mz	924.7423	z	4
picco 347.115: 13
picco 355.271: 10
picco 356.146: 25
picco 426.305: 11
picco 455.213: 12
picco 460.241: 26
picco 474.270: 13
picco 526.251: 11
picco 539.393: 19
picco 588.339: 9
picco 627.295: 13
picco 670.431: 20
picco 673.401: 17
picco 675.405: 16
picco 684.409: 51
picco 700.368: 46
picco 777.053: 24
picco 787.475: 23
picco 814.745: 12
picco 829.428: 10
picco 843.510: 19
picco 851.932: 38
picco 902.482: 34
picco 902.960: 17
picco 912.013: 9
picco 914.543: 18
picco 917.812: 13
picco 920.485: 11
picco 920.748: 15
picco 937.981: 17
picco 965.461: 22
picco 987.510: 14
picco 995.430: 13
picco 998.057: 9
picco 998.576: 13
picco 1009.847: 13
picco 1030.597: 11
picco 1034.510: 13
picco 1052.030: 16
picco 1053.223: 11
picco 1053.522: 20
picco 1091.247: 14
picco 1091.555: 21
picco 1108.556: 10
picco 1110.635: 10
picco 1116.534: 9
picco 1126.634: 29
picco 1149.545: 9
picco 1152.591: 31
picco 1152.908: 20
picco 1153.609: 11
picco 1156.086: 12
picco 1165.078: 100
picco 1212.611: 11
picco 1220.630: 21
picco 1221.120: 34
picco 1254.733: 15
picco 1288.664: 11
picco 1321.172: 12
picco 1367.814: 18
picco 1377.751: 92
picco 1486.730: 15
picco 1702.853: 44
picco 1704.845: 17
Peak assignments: 474.270 y4, 787.475 y7 +SLI, 1030.597 y9 +KD, 1288.664 y11 +EE, 1702.853 y15, 851.932 y15++, 937.981 y17++ +AT, 987.510 y18++ +V, 1052.030 y19++ +E, 1165.078 y21++ +PE, 777.053 y21+++, 814.745 y22+++ +L, 355.271 b3 +KLL, 426.305 b4 +A, 539.393 b5 +L, 670.431 b6 +M, 998.576 b9 +AQE, 1126.634 b10 +Q, 1254.733 b11 +K, 1367.814 b12 +L, 684.409 b12++, 1486.730 y13-H2O, 1156.086 y21-H2O++, 1212.611 y22-H2O++, 675.405 b12-H2O++, 920.485 precursor-NH3++++, 356.146 internal PEE, 455.213 internal PEEV, 526.251 internal PEEVA
Putative peptide: KLLALMAQEQKLPEEVATPTTDEEKDSLIAIDR
Assignment confidence: 0.99
Formula: C160H271N41O56S; Precursor error: +1.7 ppm; Cleavages seen: 16 of 32; Protein match: DNA-directed RNA polymerase I subunit RPA1 (POLR1A, O95602); Protein's organism: Homo sapiens; Measured neutral mass: 3694.940 Da; Order taken from the database: K1-L3, A7-E9, P13-E14, A17-T18, P19-D22, K25-D26, S27-I29, A30-R33

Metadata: The sample analysed here came from Homo sapiens. Sample details: treatment: SP1 motif DNA; method: label-free; digestion: trypsin and LysC. Proteolytic enzyme: trypsin. Method used for fragmentation: HCD.